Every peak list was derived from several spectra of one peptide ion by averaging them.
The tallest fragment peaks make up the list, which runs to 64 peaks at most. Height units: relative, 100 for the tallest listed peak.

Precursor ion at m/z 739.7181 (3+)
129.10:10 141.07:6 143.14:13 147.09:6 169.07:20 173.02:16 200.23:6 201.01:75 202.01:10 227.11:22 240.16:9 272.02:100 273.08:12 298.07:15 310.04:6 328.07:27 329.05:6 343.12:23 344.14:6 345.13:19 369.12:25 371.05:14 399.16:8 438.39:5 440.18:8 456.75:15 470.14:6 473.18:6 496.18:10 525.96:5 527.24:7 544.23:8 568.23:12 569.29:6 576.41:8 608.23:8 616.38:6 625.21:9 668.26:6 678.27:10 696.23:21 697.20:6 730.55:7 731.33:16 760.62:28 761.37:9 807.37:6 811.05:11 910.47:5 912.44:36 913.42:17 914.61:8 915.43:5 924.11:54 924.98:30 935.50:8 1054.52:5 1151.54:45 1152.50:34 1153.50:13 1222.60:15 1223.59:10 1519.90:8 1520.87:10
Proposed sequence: AEAVPETPAEAPAAPAAEAKPTK
Chance of being right: 0.99
PTMs: none
Formula: C97H157N25O34
Intensity explained: 61%
Backbone bonds with an ion: 13 of 22
Residues whose order the peaks leave open: A1-E2, P5-E6, P8-E10, P15-E18, P21-T22
Explained peaks:
y1-H2O	129.10
y1	147.09
a2 or y3++	173.02
b2	201.01
b3	272.02
y3-NH3	328.07
a4	343.12
y3	345.13
b4	371.05
a5	440.18
y9++	456.75
y4	473.18
y5-NH3	527.24
y5	544.23
y12++	576.41
y19+++	616.38
y16++	760.62
y17++	811.05
y9	912.44
y9 isotope	913.42
y19++	924.11
y11	1054.52
y12	1151.54
y12 isotope	1152.50
y13	1222.60
y13 isotope	1223.59

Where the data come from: Sample origin: Zea mays. Fragmentation technique: HCD. The fragment scans are low resolution (about ±0.5 m/z).